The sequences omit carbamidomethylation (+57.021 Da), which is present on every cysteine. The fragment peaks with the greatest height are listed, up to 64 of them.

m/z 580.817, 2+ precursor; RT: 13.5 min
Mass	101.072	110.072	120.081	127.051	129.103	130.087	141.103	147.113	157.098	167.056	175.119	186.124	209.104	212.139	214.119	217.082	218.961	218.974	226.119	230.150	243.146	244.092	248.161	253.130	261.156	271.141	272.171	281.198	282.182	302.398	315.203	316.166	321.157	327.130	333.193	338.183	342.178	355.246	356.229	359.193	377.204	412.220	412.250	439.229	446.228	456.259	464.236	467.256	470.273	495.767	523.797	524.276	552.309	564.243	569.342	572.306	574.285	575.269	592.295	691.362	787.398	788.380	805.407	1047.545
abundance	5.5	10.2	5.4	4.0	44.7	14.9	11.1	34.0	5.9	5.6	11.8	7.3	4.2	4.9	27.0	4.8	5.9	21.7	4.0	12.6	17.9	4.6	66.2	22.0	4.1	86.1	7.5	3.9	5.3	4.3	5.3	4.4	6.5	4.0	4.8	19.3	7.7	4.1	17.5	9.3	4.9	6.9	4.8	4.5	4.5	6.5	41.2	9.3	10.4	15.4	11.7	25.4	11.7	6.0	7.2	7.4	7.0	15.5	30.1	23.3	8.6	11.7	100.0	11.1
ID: LK[GG]NVQSETK, 99%
PTMs: a diglycine remnant of ubiquitin on K2
Chemical formula: C48H85N15O18
From protein: Helicase-like transcription factor (HLTF, Q14527)
Organism: Homo sapiens
Precursor neutral mass: 1159.619 Da
Matched peaks: 101.072: immonium Q, 129.103: y1-H2O, 130.087: y1-NH3, 147.113: y1, 186.124: internal-NV-CO, 214.119: internal-NV, 217.082: internal-SE, 230.150: y2-H2O, 248.161: y2, 342.178: internal-NVQ, 356.229: b2, 359.193: y3-H2O, 377.204: y3, 446.228: y4-H2O, 456.259: internal-K[GG]NV, 464.236: y4, 470.273: b3, 524.276: y8 2+, 569.342: b4, 572.306: precursor-NH3 2+, 574.285: y5-H2O, 575.269: y5-NH3, 592.295: y5, 691.362: y6, 787.398: y7-H2O, 788.380: y7-NH3, 805.407: y7, 1047.545: y8

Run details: The sample was obtained from Homo sapiens. Conditions of this sample: strain: U2OS; material: cells; treatment: MG132 (proteasome inhibitor); dose: 10 µM; time: 4 h; medium: DMEM with 10% fetal bovine serum; extract: diGly (K-ε-GG) antibody enrichment; fraction: pool P1. The digest was prepared with trypsin. Recorded with HCD fragmentation (instrument: Q Exactive).